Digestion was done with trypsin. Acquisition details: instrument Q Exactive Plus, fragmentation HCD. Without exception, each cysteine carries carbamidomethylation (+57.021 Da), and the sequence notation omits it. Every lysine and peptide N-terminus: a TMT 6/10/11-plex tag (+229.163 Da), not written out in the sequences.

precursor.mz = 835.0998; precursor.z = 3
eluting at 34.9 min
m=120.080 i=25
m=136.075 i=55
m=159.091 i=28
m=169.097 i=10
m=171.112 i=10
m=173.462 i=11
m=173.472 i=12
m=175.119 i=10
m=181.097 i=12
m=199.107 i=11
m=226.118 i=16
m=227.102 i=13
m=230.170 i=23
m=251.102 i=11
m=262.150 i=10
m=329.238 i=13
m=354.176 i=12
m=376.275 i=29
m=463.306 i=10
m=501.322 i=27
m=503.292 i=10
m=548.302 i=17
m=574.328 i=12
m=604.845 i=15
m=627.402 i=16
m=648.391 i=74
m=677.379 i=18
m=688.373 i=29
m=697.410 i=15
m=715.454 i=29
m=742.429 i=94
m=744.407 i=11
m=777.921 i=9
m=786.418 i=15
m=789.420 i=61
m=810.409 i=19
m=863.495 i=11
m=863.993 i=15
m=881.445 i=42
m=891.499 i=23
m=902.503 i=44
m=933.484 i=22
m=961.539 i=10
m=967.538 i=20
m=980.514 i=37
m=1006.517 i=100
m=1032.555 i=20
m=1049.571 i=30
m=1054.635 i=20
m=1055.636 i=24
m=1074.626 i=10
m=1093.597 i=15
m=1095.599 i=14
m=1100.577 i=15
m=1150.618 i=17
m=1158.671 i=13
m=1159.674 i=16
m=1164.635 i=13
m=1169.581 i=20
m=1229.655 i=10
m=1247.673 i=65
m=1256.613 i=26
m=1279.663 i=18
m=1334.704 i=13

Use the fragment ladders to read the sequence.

The 3+ precursor at m/z 835.0998 corresponds to a neutral mass of 2502.278 Da.

The y ions, taken from the C-terminus, build up from water plus a proton (19.018):
y1 175.119: +156.101 = R
y2 262.150: +87.031 = S
y4 503.292: +241.142 = a gap that fits L/I + Q (order open)
y5 574.328: +71.036 = A
y6 688.373: +114.045 = N
y7 789.420: +101.047 = T
y8 902.503: +113.083 = L/I
y9 1049.571: +147.068 = F
y10 1150.618: +101.047 = T
y11 1247.673: +97.055 = P
y12 1334.704: +87.031 = S
Gap from the last y ion to MH+: 1168.58 = a gap of unknown composition

b series | from N-terminus | start H+ (1.007):
b1 329.238: +328.231 = V with the terminal +229.16
b3 501.322: +172.084 = a gap that fits A + T (order open)
b4 648.391: +147.069 = F
b6 891.499: +243.108 = a gap that fits G + W (order open)
b7 1006.517: +115.018 = D
b8 1169.581: +163.064 = Y
b9 1256.613: +87.032 = S

Combined: V[172.084 Da]F[243.108 Da]DYSPTFLTNA[241.142 Da]SR. These steps give only the mass of each gap. L stands for leucine or isoleucine, which have the same mass.

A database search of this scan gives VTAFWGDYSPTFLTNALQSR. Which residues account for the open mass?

Gap 172.084 -> TA (172.085)
Gap 243.108 -> WG (243.101)
Gap 241.142 -> LQ (241.143)
Its calculated mass is 2502.275 Da, and the precursor gives 2502.278.

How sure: near certain, 99%
Marked peaks: 175.119: y1 | 262.150: y2 | 503.292: y4 | 574.328: y5 | 688.373: y6 | 789.420: y7 | 902.503: y8 | 1049.571: y9 | 1150.618: y10 | 1247.673: y11 | 1334.704: y12 | 329.238: b1 | 501.322: b3 | 648.391: b4 | 891.499: b6 | 1006.517: b7 | 1169.581: b8 | 1256.613: b9 | 1032.555: y9-NH3 | 1229.655: y11-H2O | 863.495: a6 | 171.112: int(PT-CO) | 181.097: int(PT-H2O) | 199.107: int(PT) | 251.102: int(YS) | 120.080: imm(F) | 136.075: imm(Y) | 159.091: imm(W) | 230.170: tag ion